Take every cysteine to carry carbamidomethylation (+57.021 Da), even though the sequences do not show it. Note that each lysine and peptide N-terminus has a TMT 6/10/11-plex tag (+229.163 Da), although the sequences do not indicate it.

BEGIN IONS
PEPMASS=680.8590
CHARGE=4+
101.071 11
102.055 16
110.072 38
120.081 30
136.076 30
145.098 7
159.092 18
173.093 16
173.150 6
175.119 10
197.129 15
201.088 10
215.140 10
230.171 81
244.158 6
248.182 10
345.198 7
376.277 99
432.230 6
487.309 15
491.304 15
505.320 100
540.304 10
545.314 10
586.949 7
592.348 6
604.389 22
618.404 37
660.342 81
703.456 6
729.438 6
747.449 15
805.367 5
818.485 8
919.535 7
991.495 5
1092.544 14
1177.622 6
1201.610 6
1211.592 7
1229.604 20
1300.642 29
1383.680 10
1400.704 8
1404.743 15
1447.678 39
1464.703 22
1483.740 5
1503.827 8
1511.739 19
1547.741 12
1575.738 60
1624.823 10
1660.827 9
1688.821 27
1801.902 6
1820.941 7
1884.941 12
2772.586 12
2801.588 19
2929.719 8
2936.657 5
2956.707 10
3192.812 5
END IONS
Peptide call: DSLDPSFTHAM[+15.9949]QLLTAEIEK (very high, 99%)
PTMs: oxidation on M11
Chemical formula: C114[13C]8H196N26[15N]2O39S
Mass error: -2.8 ppm
Matched intensity: 77%
Bond coverage: 17 of 19
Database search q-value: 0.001
Neutral mass: 2719.407 Da
Order taken from the database: P5-F7
Fragment annotation:
101.071 immonium Q
102.055 immonium E
110.072 immonium H
120.081 immonium F
145.098 int(TA-CO)
173.093 int(TA)
197.129 int(LT-H2O)
201.088 int(AE)
215.140 int(LT)
230.171 whole tag
244.158 y2-H2O++
345.198 b1+
376.277 y1+
432.230 b2+
487.309 y2-H2O+
505.320 y2+
545.314 b3+
618.404 y3+
660.342 b4+
729.438 y4-H2O+
747.449 y4+
818.485 y5+
919.535 y6+
991.495 b7+
1092.544 b8+
1201.610 a9+
1211.592 b9-H2O+
1229.604 b9+
1300.642 b10+
1383.680 b11-CH4SO+
1447.678 b11+
1511.739 b12-CH4SO+
1547.741 a12+
1575.738 b12+
1624.823 b13-CH4SO+
1660.827 a13+
1688.821 b13+
1801.902 b14+
1884.941 b15-H2O+

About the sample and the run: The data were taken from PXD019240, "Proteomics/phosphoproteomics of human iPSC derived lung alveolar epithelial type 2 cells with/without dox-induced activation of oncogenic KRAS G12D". Derived from Homo sapiens. The sample: strain: iPSC line with NKX2-1 GFP and SFTPC tdTomato reporters; material: iPSC-derived alveolar epithelial type 2 cells; genotype: doxycycline-inducible KRAS G12D in AAVS1; extract: whole proteome; tmt mix: doxycycline vs vehicle. The digesting enzyme was trypsin. MS/MS acquired on Q Exactive HF-X. Fragments with a clear isotope pattern were recalculated as singly charged ions.